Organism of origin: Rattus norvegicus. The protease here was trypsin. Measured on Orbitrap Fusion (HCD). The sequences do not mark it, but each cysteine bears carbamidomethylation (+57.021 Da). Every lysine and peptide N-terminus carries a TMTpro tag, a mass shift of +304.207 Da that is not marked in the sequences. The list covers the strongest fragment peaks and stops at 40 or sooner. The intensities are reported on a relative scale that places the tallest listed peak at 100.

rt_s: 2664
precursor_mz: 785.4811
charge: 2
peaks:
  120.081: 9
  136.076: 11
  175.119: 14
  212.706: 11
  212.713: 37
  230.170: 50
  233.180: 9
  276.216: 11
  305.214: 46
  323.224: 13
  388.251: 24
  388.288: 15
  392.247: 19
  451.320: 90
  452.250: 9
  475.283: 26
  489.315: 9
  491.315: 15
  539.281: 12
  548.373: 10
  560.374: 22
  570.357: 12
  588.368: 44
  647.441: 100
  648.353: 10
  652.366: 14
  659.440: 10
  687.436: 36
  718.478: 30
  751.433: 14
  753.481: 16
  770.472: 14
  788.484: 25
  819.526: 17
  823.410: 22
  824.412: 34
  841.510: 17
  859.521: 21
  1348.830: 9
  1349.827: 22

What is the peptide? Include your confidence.
1) M[+15.9949]SLVTAPVK 0.99

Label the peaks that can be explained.
whole tag (305.214), y1 (451.320), b1 (452.250), b2-CH4SO (475.283), b2 (539.281), b3-CH4SO (588.368), y3 (647.441), b3 (652.366), b4-CH4SO (687.436), y4 (718.478), b4 (751.433), parent-CH4SO^2+ (753.481), b5-CH4SO (788.484), y5 (819.526), b6-CH4SO (859.521)